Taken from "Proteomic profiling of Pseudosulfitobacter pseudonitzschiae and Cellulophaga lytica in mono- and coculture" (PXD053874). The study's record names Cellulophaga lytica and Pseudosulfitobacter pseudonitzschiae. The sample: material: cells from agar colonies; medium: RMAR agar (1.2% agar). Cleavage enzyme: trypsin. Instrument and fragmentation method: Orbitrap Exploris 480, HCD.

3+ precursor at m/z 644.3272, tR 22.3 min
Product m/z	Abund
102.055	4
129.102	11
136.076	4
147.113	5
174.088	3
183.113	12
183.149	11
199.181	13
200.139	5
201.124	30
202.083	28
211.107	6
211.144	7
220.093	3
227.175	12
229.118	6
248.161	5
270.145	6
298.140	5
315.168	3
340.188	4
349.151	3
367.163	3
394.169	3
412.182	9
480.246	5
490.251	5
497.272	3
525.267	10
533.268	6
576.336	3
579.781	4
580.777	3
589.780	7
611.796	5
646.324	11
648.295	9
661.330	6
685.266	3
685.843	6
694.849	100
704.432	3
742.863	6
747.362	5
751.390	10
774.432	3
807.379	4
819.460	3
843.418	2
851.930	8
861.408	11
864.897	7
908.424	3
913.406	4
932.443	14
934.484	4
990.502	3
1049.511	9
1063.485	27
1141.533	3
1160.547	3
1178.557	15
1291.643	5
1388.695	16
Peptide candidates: {"EVSNIPLEDDDKTNLTK": "99%"}
Modifications: none
Mass error: +3.4 ppm
Share of listed intensity explained: 63%
Cleavages seen: 12 of 16
Protein: CcoQ/FixQ family Cbb3-type cytochrome c oxidase assembly chaperone (Celly_2051, F0RE98)
Residues: 47-63
Residues whose order the peaks leave open: E1-V2, S3-N4, T13-L15
Peaks accounted for:
- 102.06: a(1)
- 129.10: y(1)-H2O
- 147.11: y(1)
- 174.09: internal SN-CO
- 183.15: internal IP-CO
- 201.12: a(2)
- 202.08: internal SN
- 211.11: b(2)-H2O
- 211.14: internal IP
- 229.12: b(2)
- 248.16: y(2)
- 298.14: b(3)-H2O
- 315.17: internal SNI
- 340.19: internal PLE
- 412.18: b(4)-H2O
- 576.34: y(5)
- 580.78: y(10)-H2O²⁺
- 589.78: y(10)²⁺
- 646.32: y(11)²⁺
- 685.27: internal PLEDDD
- 685.84: y(12)-H2O²⁺
- 694.85: y(12)²⁺
- 704.43: y(6)
- 751.39: y(13)²⁺
- 819.46: y(7)
- 843.42: y(15)-NH3²⁺
- 851.93: y(15)²⁺
- 934.48: y(8)
- 1049.51: y(9)
- 1160.55: y(10)-H2O
- 1178.56: y(10)
- 1291.64: y(11)
- 1388.70: y(12)